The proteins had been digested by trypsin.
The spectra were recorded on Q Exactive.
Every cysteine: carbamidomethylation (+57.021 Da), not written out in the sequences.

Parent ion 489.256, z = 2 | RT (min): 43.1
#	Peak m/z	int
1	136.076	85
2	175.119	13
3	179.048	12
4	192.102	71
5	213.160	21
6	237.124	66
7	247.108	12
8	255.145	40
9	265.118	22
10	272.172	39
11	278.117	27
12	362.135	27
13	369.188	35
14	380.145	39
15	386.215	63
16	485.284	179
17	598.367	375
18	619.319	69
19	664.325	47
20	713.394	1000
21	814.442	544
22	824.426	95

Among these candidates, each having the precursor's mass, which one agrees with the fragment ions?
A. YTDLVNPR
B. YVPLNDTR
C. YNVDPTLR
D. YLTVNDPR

Answer: A

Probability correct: 0.99
Fragment annotation:
175.119 y1
272.172 y2
386.215 y3
485.284 y4
598.367 y5
713.394 y6
814.442 y7
265.118 b2
380.145 b3
255.145 y2-NH3
369.188 y3-NH3
247.108 b2-H2O
362.135 b3-H2O
237.124 a2
213.160 internal LV
136.076 immonium Y